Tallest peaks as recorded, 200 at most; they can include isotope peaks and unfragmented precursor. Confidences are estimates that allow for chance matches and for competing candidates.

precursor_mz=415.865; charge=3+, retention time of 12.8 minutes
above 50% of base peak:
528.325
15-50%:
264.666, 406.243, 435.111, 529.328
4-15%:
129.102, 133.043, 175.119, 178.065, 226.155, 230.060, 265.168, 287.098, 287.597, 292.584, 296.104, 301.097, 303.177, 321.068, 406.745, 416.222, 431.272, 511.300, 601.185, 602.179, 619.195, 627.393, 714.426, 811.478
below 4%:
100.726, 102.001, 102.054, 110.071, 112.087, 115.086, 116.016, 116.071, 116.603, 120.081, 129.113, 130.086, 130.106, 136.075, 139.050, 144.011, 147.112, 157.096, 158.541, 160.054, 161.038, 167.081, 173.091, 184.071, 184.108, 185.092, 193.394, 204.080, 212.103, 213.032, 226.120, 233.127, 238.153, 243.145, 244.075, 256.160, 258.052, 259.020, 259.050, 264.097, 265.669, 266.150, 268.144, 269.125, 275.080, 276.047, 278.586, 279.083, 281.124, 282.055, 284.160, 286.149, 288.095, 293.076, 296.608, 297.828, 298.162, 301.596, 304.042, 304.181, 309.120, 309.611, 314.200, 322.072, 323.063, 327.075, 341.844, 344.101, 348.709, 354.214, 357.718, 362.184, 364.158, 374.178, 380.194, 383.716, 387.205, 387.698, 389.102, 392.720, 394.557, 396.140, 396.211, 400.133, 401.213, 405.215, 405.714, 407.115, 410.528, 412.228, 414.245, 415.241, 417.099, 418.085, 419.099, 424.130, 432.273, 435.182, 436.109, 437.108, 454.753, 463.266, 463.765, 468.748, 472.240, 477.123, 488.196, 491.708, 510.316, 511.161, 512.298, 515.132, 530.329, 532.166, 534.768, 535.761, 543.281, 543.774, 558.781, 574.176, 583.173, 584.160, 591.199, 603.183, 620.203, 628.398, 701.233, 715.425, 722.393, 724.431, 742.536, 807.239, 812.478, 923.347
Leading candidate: C[+57.0215]C[+57.0215]NPSVPKQR (prob. 99%)
Mods: carbamidomethylation on C1 and carbamidomethylation on C2; Chemical formula: C49H84N18O16S2; Matched intensity: 66%; Cleavages seen: 9 of 9; Precursor neutral mass: 1244.573 Da; Order taken from the database: none
Assigned peaks: R-NH3 immonium at 112.09 | R immonium at 129.11 | a1 at 133.04 | internal-PS-CO at 157.10 | internal-PS-H2O at 167.08 | y1 at 175.12 | internal-NP-CO at 184.11 | internal-PS at 185.09 | internal-NP at 212.10 | internal-PK at 226.16 | y4²⁺ at 264.67 | y4²⁺ iso1 at 265.17 | y4²⁺ iso2 at 265.67 | internal-PSV-H2O at 266.15 | internal-C[+57.0215]N at 275.08 | internal-PSV at 284.16 | y2-NH3 at 286.15 | a2 at 293.08 | y2 at 303.18 | y2 iso1 at 304.18 | y5²⁺ at 314.20 | b2 at 321.07 | b2 iso1 at 322.07 | y6-H2O²⁺ at 348.71 | internal-PKQ at 354.21 | y6²⁺ at 357.72 | y7²⁺ at 406.24 | y7²⁺ iso1 at 406.75 | a3 at 407.12 | y3-NH3 at 414.25 | b3-NH3 at 418.09 | y3 at 431.27 | y3 iso1 at 432.27 | b3 at 435.11 | y8-NH3²⁺ at 454.75 | y8²⁺ at 463.27 | y8²⁺ iso1 at 463.77 | y4-H2O at 510.32 | y4-NH3 at 511.30 | y4-NH3 iso1 at 512.30 | b4-NH3 at 515.13 | y4 at 528.33 | y4 iso1 at 529.33 | y4 iso2 at 530.33 | b4 at 532.17 | y9-NH3²⁺ at 534.77 | y9²⁺ at 543.28 | a5 at 591.20 | b5-H2O at 601.19 | b5 at 619.20 | b5 iso1 at 620.20 | y5 at 627.39 | y5 iso1 at 628.40 | b6-NH3 at 701.23 | y6 at 714.43 | y6 iso1 at 715.43 | y7 at 811.48 | y7 iso1 at 812.48

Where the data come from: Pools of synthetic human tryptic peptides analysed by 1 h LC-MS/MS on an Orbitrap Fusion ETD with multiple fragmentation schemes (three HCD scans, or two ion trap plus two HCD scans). Experimental condition: run type: standard. The data were collected using HCD fragmentation. Sample: chemically synthesised peptides.